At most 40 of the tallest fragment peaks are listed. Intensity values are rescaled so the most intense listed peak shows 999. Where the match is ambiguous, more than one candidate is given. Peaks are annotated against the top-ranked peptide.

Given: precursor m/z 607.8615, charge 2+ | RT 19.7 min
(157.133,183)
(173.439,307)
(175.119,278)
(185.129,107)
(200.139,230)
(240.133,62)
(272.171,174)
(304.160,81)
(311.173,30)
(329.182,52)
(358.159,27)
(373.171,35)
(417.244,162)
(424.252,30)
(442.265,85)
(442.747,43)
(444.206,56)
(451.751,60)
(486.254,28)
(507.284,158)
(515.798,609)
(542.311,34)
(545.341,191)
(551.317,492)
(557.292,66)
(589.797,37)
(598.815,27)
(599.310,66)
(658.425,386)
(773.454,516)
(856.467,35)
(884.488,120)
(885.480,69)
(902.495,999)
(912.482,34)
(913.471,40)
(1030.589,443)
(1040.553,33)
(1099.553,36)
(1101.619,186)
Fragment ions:
ion	m/z
y(1) +R	175.119
y(2) +E	304.160
y(3) +I	417.244
y(4) +K	545.341
y(5) +L	658.425
y(6) +D	773.454
y(7) +E	902.495
y(7)²⁺	451.751
y(8) +K	1030.589
y(8)²⁺	515.798
y(9) +A	1101.619
y(9)²⁺	551.317
b(2) +IA	185.129
b(4) +KE	442.265
b(5) +D	557.292
y(7)-H2O	884.488
y(7)-H2O²⁺	442.747
y(8)-NH3²⁺	507.284
y(9)-H2O²⁺	542.311
b(4)-H2O	424.252
a(2)	157.133
int AK	200.139
int AKE-H2O	311.173
int AKE	329.182
int EDL	358.159
int KED	373.171
int AKED	444.206
int KEDL	486.254
Best hit: IAKEDLKIER
How sure: confident, 99%
PTMs: none
Formula: C53H95N15O17
Error: +4.5 ppm
Explained intensity: 86%
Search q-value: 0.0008
Source protein: Threonine--tRNA ligase (thrS, Q189B8)
Protein positions: 127-136
Precursor neutral mass: 1213.708 Da
Order taken from the database: none

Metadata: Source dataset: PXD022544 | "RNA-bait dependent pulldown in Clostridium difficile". This one is from Clostridioides difficile 630. Digestion of the proteins employed trypsin. Tandem mass spectra were obtained on Orbitrap Fusion by means of HCD fragmentation.